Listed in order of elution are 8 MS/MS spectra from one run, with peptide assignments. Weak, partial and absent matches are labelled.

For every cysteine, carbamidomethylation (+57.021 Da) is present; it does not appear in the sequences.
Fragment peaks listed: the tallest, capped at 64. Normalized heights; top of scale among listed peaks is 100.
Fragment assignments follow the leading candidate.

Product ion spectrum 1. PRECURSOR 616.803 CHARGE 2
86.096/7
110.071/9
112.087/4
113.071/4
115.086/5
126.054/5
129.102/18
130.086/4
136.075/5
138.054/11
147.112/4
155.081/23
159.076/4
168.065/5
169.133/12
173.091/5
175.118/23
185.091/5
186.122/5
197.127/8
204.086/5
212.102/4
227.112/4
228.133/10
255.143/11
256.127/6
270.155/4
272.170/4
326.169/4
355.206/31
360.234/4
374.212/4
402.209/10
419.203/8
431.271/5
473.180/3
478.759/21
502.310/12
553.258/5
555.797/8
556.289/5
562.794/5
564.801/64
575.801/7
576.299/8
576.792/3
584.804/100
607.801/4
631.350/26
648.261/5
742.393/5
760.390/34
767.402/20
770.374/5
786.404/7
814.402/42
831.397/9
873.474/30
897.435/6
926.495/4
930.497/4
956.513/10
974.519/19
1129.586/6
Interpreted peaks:
175.118 → y1 +R
272.170 → y2 +P
419.203 → y3 +M[Oxidation]
831.397 → y7
159.076 → b2 +GT
402.209 → b4 +SR
814.402 → b8
255.143 → y2-NH3
355.206 → y3-CH4SO
767.402 → y7-CH4SO
897.435 → b9-CH4SO
374.212 → a4
786.404 → a8
584.804 → prec-CH4SO++
607.801 → prec-H2O++
112.087 → immonium R-NH3
Matches:
1) GTSRPVTDM[Oxidation]PR, 0.60

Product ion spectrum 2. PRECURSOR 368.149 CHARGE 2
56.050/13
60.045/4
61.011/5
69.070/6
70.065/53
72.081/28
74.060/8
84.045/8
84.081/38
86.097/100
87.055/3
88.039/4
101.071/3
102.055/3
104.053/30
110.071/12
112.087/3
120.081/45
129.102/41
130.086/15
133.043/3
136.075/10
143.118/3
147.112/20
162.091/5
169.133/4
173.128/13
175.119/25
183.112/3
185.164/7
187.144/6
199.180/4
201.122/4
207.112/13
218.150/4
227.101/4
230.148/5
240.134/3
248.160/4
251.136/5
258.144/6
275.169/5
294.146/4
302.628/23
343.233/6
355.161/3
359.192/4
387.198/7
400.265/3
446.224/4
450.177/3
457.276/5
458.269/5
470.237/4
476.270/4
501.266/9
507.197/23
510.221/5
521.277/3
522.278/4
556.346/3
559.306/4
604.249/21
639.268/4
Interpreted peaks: no assignments
Matches: not identified

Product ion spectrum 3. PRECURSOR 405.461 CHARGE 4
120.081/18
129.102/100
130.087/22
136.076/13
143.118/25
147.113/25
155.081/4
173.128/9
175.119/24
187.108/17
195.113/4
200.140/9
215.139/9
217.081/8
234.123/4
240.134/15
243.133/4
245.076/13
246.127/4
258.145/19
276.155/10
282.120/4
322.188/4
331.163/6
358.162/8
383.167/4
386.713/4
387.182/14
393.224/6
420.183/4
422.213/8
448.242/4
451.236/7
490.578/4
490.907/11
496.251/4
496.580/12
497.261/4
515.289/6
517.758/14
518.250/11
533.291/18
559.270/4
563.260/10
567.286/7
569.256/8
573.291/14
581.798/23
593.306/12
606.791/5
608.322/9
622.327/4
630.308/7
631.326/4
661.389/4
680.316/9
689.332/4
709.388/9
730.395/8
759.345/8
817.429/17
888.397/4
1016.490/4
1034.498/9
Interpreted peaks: no assignments
Matches: unknown

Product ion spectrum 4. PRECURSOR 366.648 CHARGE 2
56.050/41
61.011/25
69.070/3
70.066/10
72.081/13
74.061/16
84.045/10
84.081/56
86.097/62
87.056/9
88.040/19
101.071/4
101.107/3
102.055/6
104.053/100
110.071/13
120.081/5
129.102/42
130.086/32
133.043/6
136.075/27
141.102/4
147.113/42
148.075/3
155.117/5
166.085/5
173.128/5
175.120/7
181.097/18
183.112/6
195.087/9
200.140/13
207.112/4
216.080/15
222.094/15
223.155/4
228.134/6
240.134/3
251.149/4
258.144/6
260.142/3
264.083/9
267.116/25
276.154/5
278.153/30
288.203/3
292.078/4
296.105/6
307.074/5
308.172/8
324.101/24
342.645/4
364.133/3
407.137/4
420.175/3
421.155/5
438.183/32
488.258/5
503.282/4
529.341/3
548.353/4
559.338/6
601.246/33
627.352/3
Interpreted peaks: no assignments
Matches: no reliable match

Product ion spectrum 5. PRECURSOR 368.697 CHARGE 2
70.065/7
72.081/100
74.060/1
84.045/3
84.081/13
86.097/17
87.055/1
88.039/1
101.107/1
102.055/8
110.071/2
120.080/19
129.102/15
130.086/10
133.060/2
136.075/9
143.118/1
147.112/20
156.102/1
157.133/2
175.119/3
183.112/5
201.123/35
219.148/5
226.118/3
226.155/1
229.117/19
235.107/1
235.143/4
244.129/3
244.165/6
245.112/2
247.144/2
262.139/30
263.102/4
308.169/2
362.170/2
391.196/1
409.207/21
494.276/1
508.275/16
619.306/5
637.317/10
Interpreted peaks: no assignments
Matches: not identified

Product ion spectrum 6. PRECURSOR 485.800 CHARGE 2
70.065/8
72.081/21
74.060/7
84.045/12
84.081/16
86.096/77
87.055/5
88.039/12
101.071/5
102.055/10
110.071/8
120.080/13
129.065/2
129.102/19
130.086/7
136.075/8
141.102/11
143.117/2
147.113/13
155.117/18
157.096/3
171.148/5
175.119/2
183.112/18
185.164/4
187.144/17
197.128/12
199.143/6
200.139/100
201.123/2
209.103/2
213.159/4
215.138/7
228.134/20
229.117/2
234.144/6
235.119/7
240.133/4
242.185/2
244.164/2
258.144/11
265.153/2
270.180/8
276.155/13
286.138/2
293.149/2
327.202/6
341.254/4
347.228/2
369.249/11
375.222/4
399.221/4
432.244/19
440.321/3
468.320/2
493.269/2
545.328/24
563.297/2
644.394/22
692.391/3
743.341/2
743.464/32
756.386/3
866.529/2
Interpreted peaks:
147.113 → y1 +K
375.222 → y3 +EV
432.244 → y4 +G
545.328 → y5 +L
201.123 → b2 +SI
270.180 → b5++ +PKL
129.102 → y1-H2O
130.086 → y1-NH3
866.529 → y8-NH3
183.112 → b2-H2O
286.138 → GEV internal
399.221 → LGEV internal
70.065 → immonium P
72.081 → immonium V
84.045 → immonium E-H2O
84.081 → immonium K-NH3
86.096 → immonium L/I
102.055 → immonium E
Matches:
1) SIPKLGEVK, 0.60
2) SIPKLGVEK, 0.10

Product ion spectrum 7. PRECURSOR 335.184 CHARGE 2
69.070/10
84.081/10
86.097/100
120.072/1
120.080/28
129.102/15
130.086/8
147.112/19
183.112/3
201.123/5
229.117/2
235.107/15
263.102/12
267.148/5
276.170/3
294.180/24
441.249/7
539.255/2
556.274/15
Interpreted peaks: no assignments
Matches: no peptide assigned

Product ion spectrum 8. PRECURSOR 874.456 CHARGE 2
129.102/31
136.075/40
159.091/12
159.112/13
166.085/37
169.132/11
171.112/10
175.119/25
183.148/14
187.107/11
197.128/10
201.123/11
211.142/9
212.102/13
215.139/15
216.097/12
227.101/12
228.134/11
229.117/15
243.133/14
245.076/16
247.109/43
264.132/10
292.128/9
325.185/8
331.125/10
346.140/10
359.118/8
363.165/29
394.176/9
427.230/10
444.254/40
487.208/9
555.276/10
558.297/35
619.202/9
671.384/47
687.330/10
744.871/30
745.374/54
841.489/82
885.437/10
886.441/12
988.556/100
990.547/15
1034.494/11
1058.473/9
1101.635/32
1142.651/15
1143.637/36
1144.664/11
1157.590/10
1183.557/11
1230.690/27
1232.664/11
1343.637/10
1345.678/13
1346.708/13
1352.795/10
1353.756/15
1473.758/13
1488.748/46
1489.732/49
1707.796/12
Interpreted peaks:
175.119 → y1 +R
558.297 → y9++
211.142 → b2 +IP
988.556 → b8
1101.635 → b9 +L
1230.690 → b10 +E
1345.678 → b11 +D
183.148 → a2
487.208 → LEDE internal
136.075 → immonium Y
Matches:
1) IPMYKRQALEDEVR, 0.25
2) M[Oxidation]VELLRQNGRLSCR, 0.10

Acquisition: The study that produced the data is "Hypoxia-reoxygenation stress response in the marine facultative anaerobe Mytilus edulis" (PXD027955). Biological source: Mytilus edulis. Experimental condition: material: digestive gland mitochondria; extract: phosphoprotein enrichment; treatment: normoxic control. The peptides result from digestion with trypsin. Analysis was carried out on Q Exactive.